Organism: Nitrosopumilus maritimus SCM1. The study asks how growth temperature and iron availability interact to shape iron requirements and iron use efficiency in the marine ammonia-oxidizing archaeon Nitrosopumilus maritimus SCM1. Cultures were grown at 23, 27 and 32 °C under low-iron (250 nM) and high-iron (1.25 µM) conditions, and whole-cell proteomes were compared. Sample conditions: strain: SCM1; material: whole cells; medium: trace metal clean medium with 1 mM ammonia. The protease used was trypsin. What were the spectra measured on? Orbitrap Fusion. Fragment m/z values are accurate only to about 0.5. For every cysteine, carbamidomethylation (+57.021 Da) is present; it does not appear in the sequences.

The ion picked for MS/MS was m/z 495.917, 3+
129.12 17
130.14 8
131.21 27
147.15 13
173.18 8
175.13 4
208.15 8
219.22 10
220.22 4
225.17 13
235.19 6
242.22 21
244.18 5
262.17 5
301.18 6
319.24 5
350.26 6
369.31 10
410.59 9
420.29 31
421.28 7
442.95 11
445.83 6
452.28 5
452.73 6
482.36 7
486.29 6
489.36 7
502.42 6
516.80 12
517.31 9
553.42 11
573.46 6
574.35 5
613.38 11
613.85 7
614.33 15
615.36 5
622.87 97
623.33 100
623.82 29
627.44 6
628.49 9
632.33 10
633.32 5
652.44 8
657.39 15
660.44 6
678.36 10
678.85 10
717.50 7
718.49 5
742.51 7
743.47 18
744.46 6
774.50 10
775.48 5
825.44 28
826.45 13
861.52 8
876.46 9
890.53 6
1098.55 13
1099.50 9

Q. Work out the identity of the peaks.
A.
y1 +K	147.15
y2 +D	262.17
y3 +G	319.24
y4 +T	420.29
y6 +PD	632.33
y8 +PF	876.46
y9++ +R	516.80
y11++ +PD	622.87
b2 +IQ	242.22
y1-H2O	129.12
y2-H2O	244.18
y3-H2O	301.18
y11-H2O++	613.85
b2-NH3	225.17
y4 M+1	421.28
y6 M+1	633.32

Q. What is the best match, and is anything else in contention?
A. IQPDRPFPDTGDK (prob. 0.99)

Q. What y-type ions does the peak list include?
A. y1, y2, y3, y4, y6, y8, y9 and y11.

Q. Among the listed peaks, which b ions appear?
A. b2.

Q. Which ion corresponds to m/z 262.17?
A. The ion observed at m/z 262.17 is y2. It represents the last 2 residues (DK), charge 1+.

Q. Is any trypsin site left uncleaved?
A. It has none.